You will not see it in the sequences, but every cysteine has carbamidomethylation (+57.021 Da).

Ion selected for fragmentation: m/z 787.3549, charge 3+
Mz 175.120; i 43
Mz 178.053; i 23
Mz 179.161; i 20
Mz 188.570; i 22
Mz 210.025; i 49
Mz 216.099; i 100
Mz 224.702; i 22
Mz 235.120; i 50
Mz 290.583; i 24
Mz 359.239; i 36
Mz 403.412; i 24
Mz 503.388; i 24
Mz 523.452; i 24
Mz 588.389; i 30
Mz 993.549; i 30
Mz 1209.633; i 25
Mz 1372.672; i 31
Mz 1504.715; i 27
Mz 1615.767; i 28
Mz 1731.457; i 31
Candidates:
  TNYDEPHMYTDFEETKAIR (prob. 90%)
Mods: none
Molecular formula: C103H150N26O36S
Error: +0.1 ppm
Share of listed intensity explained: 52%
Bonds covered: 7 of 18
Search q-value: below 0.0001
From protein: Uncharacterized protein (LtaPh_2824300, A0A640KLN4)
Protein's organism: Leishmania tarentolae
Measured neutral mass: 2359.043 Da
Residues the ladder does not order: T1-N2, Y3-M8, T10-D11, F12-E14, T15-K16, A17-I18
Fragment assignments:
  175.120 y1+
  216.099 b2+
  235.120 int(PH)
  359.239 y3+
  588.389 y5+
  993.549 y8+
  1209.633 y10+
  1372.672 y11+

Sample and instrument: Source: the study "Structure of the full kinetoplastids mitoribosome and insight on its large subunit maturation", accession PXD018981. Species in the dataset: Leishmania tarentolae and Trypanosoma cruzi cruzi. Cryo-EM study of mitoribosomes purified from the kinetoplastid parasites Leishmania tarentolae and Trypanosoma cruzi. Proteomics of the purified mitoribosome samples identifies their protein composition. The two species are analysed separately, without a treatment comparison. Digestion of the proteins employed trypsin. Instrument used: Q Exactive.